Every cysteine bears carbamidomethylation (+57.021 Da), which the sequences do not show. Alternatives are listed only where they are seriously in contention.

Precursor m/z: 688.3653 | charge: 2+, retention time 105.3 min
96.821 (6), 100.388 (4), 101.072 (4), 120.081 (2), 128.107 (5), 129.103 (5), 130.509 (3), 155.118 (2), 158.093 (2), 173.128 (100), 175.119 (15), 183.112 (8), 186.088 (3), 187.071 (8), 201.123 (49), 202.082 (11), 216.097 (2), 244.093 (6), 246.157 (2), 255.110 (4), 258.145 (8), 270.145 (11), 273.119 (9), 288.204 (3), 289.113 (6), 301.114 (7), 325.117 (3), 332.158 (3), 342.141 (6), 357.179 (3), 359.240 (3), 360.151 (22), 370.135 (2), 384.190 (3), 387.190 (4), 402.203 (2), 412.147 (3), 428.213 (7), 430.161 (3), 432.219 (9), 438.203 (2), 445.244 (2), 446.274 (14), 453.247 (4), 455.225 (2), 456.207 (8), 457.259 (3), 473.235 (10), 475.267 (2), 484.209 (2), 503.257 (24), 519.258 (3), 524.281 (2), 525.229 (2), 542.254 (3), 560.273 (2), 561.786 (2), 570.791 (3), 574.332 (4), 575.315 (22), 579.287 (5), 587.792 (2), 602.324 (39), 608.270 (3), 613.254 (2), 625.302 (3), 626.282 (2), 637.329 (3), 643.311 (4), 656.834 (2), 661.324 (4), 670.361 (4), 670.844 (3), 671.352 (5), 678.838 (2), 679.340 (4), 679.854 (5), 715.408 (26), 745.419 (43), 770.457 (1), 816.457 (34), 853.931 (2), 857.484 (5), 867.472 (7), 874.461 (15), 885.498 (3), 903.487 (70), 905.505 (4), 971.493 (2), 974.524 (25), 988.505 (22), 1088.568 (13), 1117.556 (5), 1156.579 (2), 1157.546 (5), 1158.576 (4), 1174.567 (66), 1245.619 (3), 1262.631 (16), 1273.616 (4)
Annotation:
175.119  y1 +R
246.157  y2 +A
432.219  y4 +S[Formyl]A
503.257  y5 +A
602.324  y6 +V
715.408  y7 +I
816.457  y8 +T
903.487  y9 +S
974.524  y10 +A
1088.568  y11 +N
1262.631  y13 +SS
201.123  b2 +IS
473.235  b5 +SNA
158.093  y1-17
1158.576  y12-17
183.112  b2-18
270.145  b3-18
384.190  b4-18
455.225  b5-18
456.207  b5-17
542.254  b6-18
173.128  a2
679.854  precursor-17^2
186.088  NA internal
187.071  AS[Formyl] internal
202.082  SN internal
255.110  SNA-18 internal
273.119  SNA internal
289.113  SSN internal
357.179  VAS[Formyl]A internal
360.151  SSNA internal
Sequence: ISSNASTIVAS[Formyl]AAR
Reliability: fairly confident, 85%
Other candidates: anything else (doubtful, 15%)
Modifications: formylation on S11 | Formula: C56H98N18O22 | Intensity explained: 58% | Bonds covered: 12 of 13 | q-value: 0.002 | Precursor neutral mass: 1374.716 Da

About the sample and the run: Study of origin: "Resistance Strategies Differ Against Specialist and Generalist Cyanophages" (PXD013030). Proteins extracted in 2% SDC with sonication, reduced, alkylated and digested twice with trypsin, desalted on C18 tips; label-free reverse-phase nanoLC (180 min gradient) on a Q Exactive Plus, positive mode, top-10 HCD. Experimental condition: organism: Synechococcus; treatment: cyanophage infection. Cleavage enzyme: trypsin. The spectra were recorded with HCD fragmentation.